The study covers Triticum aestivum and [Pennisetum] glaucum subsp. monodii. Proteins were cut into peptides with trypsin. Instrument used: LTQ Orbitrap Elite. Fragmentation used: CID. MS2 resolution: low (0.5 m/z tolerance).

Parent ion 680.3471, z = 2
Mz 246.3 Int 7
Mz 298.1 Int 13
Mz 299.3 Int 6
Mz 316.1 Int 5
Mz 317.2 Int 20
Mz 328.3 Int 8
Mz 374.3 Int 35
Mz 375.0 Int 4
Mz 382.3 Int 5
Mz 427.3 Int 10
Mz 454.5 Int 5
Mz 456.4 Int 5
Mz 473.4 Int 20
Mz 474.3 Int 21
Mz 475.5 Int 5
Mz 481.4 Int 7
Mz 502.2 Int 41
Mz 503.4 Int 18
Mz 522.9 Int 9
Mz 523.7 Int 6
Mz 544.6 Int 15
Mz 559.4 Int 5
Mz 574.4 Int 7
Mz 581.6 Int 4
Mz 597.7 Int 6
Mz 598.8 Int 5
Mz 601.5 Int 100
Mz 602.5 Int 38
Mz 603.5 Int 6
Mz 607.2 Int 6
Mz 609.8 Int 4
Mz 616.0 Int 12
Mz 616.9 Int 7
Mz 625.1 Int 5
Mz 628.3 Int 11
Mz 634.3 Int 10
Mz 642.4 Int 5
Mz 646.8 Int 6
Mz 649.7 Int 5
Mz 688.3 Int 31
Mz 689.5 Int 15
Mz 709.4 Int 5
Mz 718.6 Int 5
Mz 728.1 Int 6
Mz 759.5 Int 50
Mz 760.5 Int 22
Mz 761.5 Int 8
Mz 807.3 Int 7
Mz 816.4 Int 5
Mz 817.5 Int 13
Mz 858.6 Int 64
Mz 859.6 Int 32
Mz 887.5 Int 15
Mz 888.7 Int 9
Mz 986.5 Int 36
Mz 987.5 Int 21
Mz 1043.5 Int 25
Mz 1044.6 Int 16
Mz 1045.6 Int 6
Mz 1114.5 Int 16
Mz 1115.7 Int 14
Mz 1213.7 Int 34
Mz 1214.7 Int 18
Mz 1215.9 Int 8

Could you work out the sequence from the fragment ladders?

The precursor sits at m/z 680.3471 with charge 2+, so the neutral mass is 1358.680 Da.

Stepping through the y ions from the C-terminus, beginning from water plus a proton (19.018):
y2 246.3: +227.3 = a gap, perhaps A + R, or K/Q + V, or L/I + N
y3 317.2: +70.9 = A
y4 374.3: +57.1 = G
y5 473.4: +99.1 = V
y6 544.6: +71.2 = A
y7 601.5: +56.9 = G
y9 858.6: +257.1 = a gap, perhaps A + W, or E + K/Q, or R + T
Mass difference, last y ion to MH+: 501.1 = a gap (residues unknown)

Here is the b series, read from the N-terminus and starting from a proton (1.007):
b2 316.1: +315.1 = a gap, perhaps E + W
b3 502.2: +186.1 = W
b4 688.3: +186.1 = W
b5 759.5: +71.2 = A
b6 816.4: +56.9 = G
b7 887.5: +71.1 = A
b8 986.5: +99.0 = V
b9 1043.5: +57.0 = G
b10 1114.5: +71.0 = A
b11 1213.7: +99.2 = V
Subtracting water and the last b ion from MH+: 128.0 = K/Q

Reading, N- to C-terminus: (315.1 Da)WWAGAVGAV(K/Q) (unresolved stretches are given as masses).

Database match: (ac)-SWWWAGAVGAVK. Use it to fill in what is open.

Gap 315.1 -> (ac)-SW (315.122)
The whole peptide comes to 1358.677 Da, against 1358.680 measured.

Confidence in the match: 0.99
Interpreted peaks: 601.5 [y7]; 858.6 [y9]; 759.5 [b5]; 502.2 [b3]; 602.5 [y7 isotope]; 986.5 [b8]; 374.3 [y4]; 1213.7 [b11]; 859.6 [y9 isotope]; 688.3 [b4]; 1043.5 [b9]; 760.5 [b5 isotope]; 987.5 [b8 isotope]; 474.3 [a3]; 317.2 [y3]; 473.4 [y5]; 503.4 [b3 isotope]; 1214.7 [b11 isotope]; 1114.5 [b10]; 544.6 [y6]; 887.5 [b7]; 689.5 [b4 isotope]; 298.1 [b2-H2O]; 616.0 [y11^2]; 522.9 [y10^2]; 246.3 [y2]; 316.1 [b2]; 816.4 [b6]; 456.4 [y5-NH3]